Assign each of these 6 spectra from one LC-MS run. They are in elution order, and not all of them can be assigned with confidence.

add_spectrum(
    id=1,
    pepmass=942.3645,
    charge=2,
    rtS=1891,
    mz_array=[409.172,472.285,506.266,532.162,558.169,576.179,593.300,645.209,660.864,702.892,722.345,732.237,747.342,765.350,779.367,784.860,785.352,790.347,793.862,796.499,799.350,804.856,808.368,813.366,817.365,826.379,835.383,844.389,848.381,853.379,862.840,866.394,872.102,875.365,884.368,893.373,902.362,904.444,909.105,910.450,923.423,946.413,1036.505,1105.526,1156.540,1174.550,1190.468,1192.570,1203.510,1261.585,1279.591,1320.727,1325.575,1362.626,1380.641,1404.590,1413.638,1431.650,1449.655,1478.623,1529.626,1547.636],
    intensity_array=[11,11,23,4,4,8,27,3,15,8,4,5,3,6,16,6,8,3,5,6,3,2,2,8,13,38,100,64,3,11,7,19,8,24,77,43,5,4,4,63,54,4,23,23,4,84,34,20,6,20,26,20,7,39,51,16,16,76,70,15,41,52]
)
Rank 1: THS(+79.97)TSSS(+79.97)LGSGESPFSR - 55%; alternatively T(+79.97)HSTSSS(+79.97)LGSGESPFSR - 40%
Identified fragments (first sequence):
- 506.266: y4+
- 593.300: y5+
- 722.345: y6+
- 779.367: y7+
- 866.394: y8+
- 923.423: y9+
- 1036.505: y10+
- 1203.510: y11+
- 1478.623: y14+
- 848.381: y8-H2O+
- 1105.526: y11-H3PO4+
- 1192.570: y12-H3PO4+
- 1279.591: y13-H3PO4+
- 1380.641: y14-H3PO4+
- 1547.636: y15-H3PO4+
- 576.179: b5-H2O+
- 893.373: precursor-H3PO4++

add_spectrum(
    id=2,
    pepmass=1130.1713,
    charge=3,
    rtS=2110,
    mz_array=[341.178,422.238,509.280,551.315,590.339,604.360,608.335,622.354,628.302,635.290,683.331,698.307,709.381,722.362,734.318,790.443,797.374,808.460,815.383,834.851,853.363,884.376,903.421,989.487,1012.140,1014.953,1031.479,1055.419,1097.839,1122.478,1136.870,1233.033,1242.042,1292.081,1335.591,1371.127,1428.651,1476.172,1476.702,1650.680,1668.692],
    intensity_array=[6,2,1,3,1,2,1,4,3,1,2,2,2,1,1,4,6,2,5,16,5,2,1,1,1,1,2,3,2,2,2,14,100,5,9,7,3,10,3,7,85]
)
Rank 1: TVGT(+79.97)PIASVPGSTNTGTVPGSEKDSDSMETEEK - 55%; alternatively TVGTPIAS(+79.97)VPGSTNTGTVPGSEKDSDSMETEEK - 15%; alternatively T(+79.97)VGTPIASVPGSTNTGTVPGSEKDSDSMETEEK - 10%; alternatively something unlisted - 20%
Identified fragments (first sequence):
- 635.290: y5+
- 853.363: y7+
- 1055.419: y9+
- 1668.692: y15+
- 834.851: y15++
- 1242.042: y24++
- 1650.680: y15-H2O+
- 1233.033: y24-H2O++
- 551.315: b6-H3PO4+
- 622.354: b7-H3PO4+
- 808.460: b9-H3PO4+

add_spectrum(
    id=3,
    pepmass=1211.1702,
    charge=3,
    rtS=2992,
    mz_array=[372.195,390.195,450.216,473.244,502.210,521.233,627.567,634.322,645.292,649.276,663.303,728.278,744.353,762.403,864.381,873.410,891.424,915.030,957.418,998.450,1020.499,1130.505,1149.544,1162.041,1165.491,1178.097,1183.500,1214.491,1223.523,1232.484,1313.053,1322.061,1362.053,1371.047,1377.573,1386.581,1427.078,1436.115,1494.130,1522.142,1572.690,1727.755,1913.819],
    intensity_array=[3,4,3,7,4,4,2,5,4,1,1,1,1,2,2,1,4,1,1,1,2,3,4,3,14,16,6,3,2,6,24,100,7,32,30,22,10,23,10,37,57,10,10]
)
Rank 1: EFITGDVEPTDAESEWHS(+79.97)ENEEEEKLAGDMK - 90%
Identified fragments:
- 521.233: y5+
- 634.322: y6+
- 762.403: y7+
- 1020.499: y9+
- 1149.544: y10+
- 1214.491: y20++
- 390.195: b3+
- 663.303: b6+
- 891.424: b8+
- 1371.047: b23++
- 1727.755: y15-H3PO4+
- 864.381: y15-H3PO4++
- 1913.819: y16-H3PO4+
- 957.418: y16-H3PO4++
- 1165.491: y20-H3PO4++
- 1362.053: y23-H2O++
- 1427.078: y24-NH3++
- 1436.115: y25-H3PO4++
- 1522.142: y27-H3PO4++
- 1572.690: y28-H3PO4++
- 372.195: b3-H2O+
- 473.244: b4-H2O+
- 645.292: b6-H2O+
- 744.353: b7-H2O+
- 873.410: b8-H2O+
- 1386.581: b13-H2O+
- 1322.061: b23-H3PO4++

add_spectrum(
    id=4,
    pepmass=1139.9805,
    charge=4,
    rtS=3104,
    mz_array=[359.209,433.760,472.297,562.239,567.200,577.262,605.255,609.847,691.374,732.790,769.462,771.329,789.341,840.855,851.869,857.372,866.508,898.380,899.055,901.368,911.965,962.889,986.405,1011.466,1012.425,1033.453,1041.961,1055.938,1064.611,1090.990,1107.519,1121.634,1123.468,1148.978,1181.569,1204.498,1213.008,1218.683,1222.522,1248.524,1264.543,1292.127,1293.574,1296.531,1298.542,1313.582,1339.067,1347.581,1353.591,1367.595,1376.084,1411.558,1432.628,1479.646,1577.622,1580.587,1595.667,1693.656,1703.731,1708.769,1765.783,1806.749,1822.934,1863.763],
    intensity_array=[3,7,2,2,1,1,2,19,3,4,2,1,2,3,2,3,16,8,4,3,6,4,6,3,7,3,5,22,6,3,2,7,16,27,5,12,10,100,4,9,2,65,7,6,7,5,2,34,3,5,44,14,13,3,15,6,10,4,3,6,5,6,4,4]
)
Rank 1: (+42.01)-AEASS(+79.97)DPGAEEREELLGPTAQWSVEDEEEAVHEQC(+57.02)QHER - 50%; alternatively (+42.01)-AEAS(+79.97)SDPGAEEREELLGPTAQWSVEDEEEAVHEQC(+57.02)QHER - 40%
Identified fragments (first sequence):
- 857.372: y6+
- 986.405: y7+
- 1123.468: y8+
- 562.239: y8++
- 1293.574: y10+
- 840.855: y13++
- 962.889: y15++
- 1012.425: y16++
- 1055.938: y17++
- 1148.978: y18++
- 1213.008: y19++
- 1248.524: y20++
- 1347.581: y22++
- 1376.084: y23++
- 1432.628: y24++
- 1580.587: b14+
- 1693.656: b15+
- 1806.749: b16+
- 1863.763: b17+
- 1204.498: y19-NH3++
- 1339.067: y22-NH3++
- 1595.667: b15-H3PO4+
- 1708.769: b16-H3PO4+
- 1765.783: b17-H3PO4+

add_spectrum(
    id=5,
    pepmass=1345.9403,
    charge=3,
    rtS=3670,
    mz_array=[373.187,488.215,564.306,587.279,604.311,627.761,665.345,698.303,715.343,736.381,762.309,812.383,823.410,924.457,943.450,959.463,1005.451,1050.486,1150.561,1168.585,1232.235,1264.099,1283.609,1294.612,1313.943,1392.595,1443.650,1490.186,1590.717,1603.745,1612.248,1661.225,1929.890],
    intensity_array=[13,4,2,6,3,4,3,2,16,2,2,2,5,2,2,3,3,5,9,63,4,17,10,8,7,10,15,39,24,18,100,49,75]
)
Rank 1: LNDPFQPFPGNDS(+79.97)PKEKDPEIFC(+57.02)DPFTSATTTTNK - 90%
Identified fragments:
- 564.306: y5+
- 665.345: y6+
- 736.381: y7+
- 823.410: y8+
- 924.457: y9+
- 1168.585: y11+
- 1283.609: y12+
- 1443.650: y13+
- 1590.717: y14+
- 1929.890: y17+
- 1264.099: y22++
- 1661.225: y29++
- 587.279: b5+
- 715.343: b6+
- 812.383: b7+
- 959.463: b8+
- 1150.561: y11-H2O+
- 1490.186: y27-H3PO4++
- 1612.248: y29-H3PO4++
- 698.303: b6-NH3+
- 373.187: internal PFQ
- 488.215: internal DPFQ
- 762.309: internal PEIFC(+57.02)D

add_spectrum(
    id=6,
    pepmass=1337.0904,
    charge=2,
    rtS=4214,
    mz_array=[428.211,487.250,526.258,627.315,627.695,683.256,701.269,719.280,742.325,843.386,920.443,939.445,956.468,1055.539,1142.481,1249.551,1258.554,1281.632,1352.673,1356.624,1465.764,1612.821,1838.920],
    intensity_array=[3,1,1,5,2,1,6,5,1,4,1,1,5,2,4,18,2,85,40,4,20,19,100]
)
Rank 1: TSTFC(+57.02)GT(+79.97)PEFLAPEVLTDTSYTR - 40%; alternatively TS(+79.97)TFC(+57.02)GTPEFLAPEVLTDTSYTR - 25%; alternatively TST(+79.97)FC(+57.02)GTPEFLAPEVLTDTSYTR - 20%; alternatively T(+79.97)STFC(+57.02)GTPEFLAPEVLTDTSYTR - 10%
Identified fragments (first sequence):
- 526.258: y4+
- 627.315: y5+
- 843.386: y7+
- 956.468: y8+
- 1055.539: y9+
- 1281.632: y11+
- 1352.673: y12+
- 1465.764: y13+
- 1612.821: y14+
- 1838.920: y16+
- 939.445: y8-NH3+

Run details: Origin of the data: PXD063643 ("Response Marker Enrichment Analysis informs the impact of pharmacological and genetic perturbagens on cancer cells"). Sample origin: Homo sapiens. Sample details: strain: P31/FUJ; material: acute myeloid leukaemia cell line cells; health: acute myeloid leukaemia; treatment: cytarabine; dose: 2 µM; time: 2 h; extract: phosphopeptide enrichment (TiO2). Proteins were proteolysed with trypsin. The mass spectrometer was Q Exactive.